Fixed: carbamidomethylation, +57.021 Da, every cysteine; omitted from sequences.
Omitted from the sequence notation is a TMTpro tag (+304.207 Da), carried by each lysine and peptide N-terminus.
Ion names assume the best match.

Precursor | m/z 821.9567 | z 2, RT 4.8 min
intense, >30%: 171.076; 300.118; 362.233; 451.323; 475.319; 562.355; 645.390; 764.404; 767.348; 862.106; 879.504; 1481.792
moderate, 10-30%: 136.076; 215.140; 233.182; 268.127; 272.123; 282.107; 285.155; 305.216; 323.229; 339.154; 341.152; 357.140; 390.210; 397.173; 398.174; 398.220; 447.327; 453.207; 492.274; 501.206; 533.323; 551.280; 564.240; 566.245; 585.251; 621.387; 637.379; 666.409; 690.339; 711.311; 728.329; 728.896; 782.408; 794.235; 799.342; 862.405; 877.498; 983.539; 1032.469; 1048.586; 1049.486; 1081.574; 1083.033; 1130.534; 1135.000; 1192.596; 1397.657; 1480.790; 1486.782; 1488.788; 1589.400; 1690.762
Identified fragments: 305.216: whole tag | 362.233: b1 | 447.327: a2 | 451.323: y1 | 475.319: b2 | 562.355: b3 | 637.379: y3 | 764.404: b5 | 877.498: b6 | 879.504: y5 | 1081.574: y7 | 1192.596: b9
Peptide candidates: {"GLSSDLEGEK": 0.99}
Chemical formula: C58[13C]14H121N13[15N]4O25
Theoretical neutral mass: 1641.9071 Da
Matched intensity: 29%
Species: Homo sapiens
Observed mass: 1641.899 Da

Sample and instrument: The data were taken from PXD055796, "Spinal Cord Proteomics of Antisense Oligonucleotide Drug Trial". Sample: Homo sapiens. Sample details: run type: fraction series; material: spinal cord tissue; extract: high-pH reversed-phase peptide fraction; fraction: 60. Peptides were produced with trypsin as the protease. Note that the data were acquired on Orbitrap Astral with HCD fragmentation.